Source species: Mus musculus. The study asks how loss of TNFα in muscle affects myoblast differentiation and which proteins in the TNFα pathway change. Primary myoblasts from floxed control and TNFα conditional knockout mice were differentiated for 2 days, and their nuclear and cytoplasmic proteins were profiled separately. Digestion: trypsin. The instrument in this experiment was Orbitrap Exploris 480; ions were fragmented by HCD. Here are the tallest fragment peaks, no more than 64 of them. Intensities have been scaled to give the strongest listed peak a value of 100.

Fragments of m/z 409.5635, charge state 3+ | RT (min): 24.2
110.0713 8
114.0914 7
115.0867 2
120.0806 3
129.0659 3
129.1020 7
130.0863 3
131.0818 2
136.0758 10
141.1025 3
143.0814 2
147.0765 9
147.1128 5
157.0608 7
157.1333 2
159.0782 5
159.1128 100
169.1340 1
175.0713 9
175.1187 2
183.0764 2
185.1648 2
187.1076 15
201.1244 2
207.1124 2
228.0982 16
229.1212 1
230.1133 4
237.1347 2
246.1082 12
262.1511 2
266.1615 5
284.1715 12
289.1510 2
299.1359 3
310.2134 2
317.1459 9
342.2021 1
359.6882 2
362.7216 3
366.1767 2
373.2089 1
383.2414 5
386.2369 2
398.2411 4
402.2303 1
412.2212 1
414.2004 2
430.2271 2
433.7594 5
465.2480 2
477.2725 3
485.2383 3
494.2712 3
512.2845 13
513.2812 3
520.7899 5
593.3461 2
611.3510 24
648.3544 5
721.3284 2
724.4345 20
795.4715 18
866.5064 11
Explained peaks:
- 147.1128: y(1) +K
- 284.1715: y(2) +H
- 383.2414: y(3) +V
- 512.2845: y(4) +E
- 611.3510: y(5) +V
- 724.4345: y(6) +L
- 362.7216: y(6)++
- 795.4715: y(7) +A
- 398.2411: y(7)++
- 866.5064: y(8) +A
- 433.7594: y(8)++
- 477.2725: y(9)++ +S
- 520.7899: y(10)++ +S
- 187.1076: b(2) +SV
- 129.1020: y(1)-H2O
- 130.0863: y(1)-NH3
- 266.1615: y(2)-H2O
- 494.2712: y(4)-H2O
- 593.3461: y(5)-H2O
- 414.2004: b(5)-H2O
- 485.2383: b(6)-H2O
- 159.1128: a(2)
- 115.0867: int. AA-CO
- 131.0818: int. SA-CO
- 143.0814: int. AA
- 147.0765: int. SS-CO
- 157.0608: int. SS-H2O
- 159.0782: int. SA
- 175.0713: int. SS
- 228.0982: int. SSA-H2O
- 230.1133: int. SAA
- 237.1347: int. VH
- 246.1082: int. SSA
- 317.1459: int. SSAA
- 342.2021: int. LVE
- 366.1767: int. EVH
- 465.2480: int. VEVH
- 110.0713: imm H
ID: SVSSAALVEVHK
Confidence: almost certain
Also possible: -
PTMs: none; Elemental formula: C53H91N15O18; Calculated mass: 1225.6667 Da; Precursor mass error: +1.6 ppm; Matched intensity: 84%; Bonds covered: 10 of 11; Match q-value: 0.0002; From protein: Heat shock 70 kDa protein 4 (Hspa4, Q61316); Location: 491-502; Taxon: Mus musculus; Neutral mass: 1225.669 Da; Specificity: one end was not made by the enzyme; Order not fixed by the main ion series: S1-V2